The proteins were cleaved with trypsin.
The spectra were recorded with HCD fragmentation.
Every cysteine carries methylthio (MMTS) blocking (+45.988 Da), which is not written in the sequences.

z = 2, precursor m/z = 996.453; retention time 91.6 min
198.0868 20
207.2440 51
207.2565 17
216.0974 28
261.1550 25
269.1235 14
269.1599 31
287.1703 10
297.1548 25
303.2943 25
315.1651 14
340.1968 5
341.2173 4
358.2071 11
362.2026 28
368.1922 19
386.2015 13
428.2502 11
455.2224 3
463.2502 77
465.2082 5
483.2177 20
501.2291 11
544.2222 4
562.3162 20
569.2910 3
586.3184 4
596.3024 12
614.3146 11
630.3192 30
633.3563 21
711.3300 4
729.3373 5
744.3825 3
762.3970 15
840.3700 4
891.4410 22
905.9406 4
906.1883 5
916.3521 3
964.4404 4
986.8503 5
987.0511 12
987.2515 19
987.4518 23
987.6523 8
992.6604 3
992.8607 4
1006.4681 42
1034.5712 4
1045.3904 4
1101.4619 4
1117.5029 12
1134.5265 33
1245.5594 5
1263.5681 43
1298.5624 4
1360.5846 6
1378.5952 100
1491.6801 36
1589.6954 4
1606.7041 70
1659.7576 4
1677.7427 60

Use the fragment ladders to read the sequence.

Precursor (2+) at m/z 996.453: neutral mass 1990.891 Da.

From the C-terminus, the y series, with water plus one proton (19.018) as its origin:
y ion 261.1550: +242.1372 = a gap that could be E + L/I, or K + N
y ion 362.2026: +101.0476 = T
y ion 463.2502: +101.0476 = T
y ion 562.3162: +99.0660 = V
y ion 633.3563: +71.0401 = A
y ion 762.3970: +129.0407 = E
y ion 891.4410: +129.0440 = E
y ion 1006.4681: +115.0271 = D
y ion 1134.5265: +128.0584 = Q
y ion 1263.5681: +129.0416 = E
y ion 1378.5952: +115.0271 = D
y ion 1491.6801: +113.0849 = L/I
y ion 1606.7041: +115.0240 = D
y ion 1677.7427: +71.0386 = A
Intact peptide (MH+) less the final y ion: 314.16 = a gap that could be K + W, or Q + W

The b ions, taken from the N-terminus, build up from a proton (1.007):
b ion 216.0974: +215.0901 = a gap that could be N + T, or Q + S
b ion 315.1651: +99.0677 = V
b ion 386.2015: +71.0364 = A
b ion 501.2291: +115.0276 = D
b ion 614.3146: +113.0855 = L/I
b ion 729.3373: +115.0227 = D
b ion 1101.4619: +372.1246 = a stretch of undetermined residues

The steps fix [215.0901 Da]VADLDEQDEEAVTT[242.1372 Da], where a mass stands for residues that they leave open. L = Leu or Ile.

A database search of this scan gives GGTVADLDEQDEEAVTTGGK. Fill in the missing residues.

215.0901 = GGT (calculated 215.091)
242.1372 = GGK (calculated 242.138)
Total: 1990.897 Da calculated, 1990.891 Da from the precursor.

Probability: 0.99
Explained peaks:
- 198.09: b3-H2O
- 216.10: b3
- 261.16: y3
- 287.17: a4
- 297.15: b4-H2O
- 315.17: b4
- 358.21: a5
- 362.20: y4
- 368.19: b5-H2O
- 386.20: b5
- 463.25: y5
- 483.22: b6-H2O
- 501.23: b6
- 562.32: y6
- 586.32: a7
- 596.30: b7-H2O
- 614.31: b7
- 633.36: y7
- 711.33: b8-H2O
- 729.34: b8
- 744.38: y8-H2O
- 762.40: y8
- 840.37: b9-H2O
- 891.44: y9
- 987.45: prec-H2O²⁺
- 1006.47: y10
- 1101.46: b11
- 1117.50: y11-NH3
- 1134.53: y11
- 1245.56: y12-H2O
- 1263.57: y12
- 1360.58: y13-H2O
- 1378.60: y13
- 1491.68: y14
- 1606.70: y15
- 1677.74: y16